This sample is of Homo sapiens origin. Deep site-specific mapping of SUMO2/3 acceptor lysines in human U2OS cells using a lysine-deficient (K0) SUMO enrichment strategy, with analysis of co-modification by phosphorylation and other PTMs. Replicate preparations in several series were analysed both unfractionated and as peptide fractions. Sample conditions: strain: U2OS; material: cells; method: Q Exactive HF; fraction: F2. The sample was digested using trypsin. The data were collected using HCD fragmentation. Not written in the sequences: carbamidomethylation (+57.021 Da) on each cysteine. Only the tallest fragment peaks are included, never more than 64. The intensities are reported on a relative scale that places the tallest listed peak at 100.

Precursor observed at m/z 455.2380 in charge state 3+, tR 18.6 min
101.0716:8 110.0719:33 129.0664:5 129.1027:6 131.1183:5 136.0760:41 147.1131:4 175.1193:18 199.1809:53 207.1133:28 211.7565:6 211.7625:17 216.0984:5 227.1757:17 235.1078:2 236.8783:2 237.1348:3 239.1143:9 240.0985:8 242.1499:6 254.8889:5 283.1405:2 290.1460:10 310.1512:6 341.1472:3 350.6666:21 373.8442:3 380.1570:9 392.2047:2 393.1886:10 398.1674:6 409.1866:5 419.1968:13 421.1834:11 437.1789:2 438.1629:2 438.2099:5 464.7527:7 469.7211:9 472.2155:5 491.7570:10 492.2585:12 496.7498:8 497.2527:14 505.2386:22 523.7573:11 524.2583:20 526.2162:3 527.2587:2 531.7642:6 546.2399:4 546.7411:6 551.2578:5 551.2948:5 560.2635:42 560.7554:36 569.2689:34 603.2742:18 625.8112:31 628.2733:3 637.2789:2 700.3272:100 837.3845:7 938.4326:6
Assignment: ILQATHPPSEDR - almost certain, 99%
Mods: none
Chemical formula: C58H94N18O20
Calculated monoisotopic mass: 1362.6892 Da
Mass error: +2.2 ppm
Intensity explained: 61%
Backbone bonds with an ion: 9 of 11
Neutral mass: 1362.692 Da
Residues the ladder does not order: P8-E10
Fragment matches:
mz,ion
175.1193,y1
290.1460,y2
603.2742,y5
700.3272,y6
350.6666,y6 2+
837.3845,y7
938.4326,y8
469.7211,y8 2+
505.2386,y9 2+
569.2689,y10 2+
625.8112,y11 2+
227.1757,b2
560.2635,y10-H2O 2+
560.7554,y10-NH3 2+
464.7527,b9-NH3 2+
199.1809,a2
239.1143,int TH
242.1499,int LQ
310.1512,int ATH
438.2099,int QATH
526.2162,int PPSED
101.0716,imm. Q
110.0719,imm. H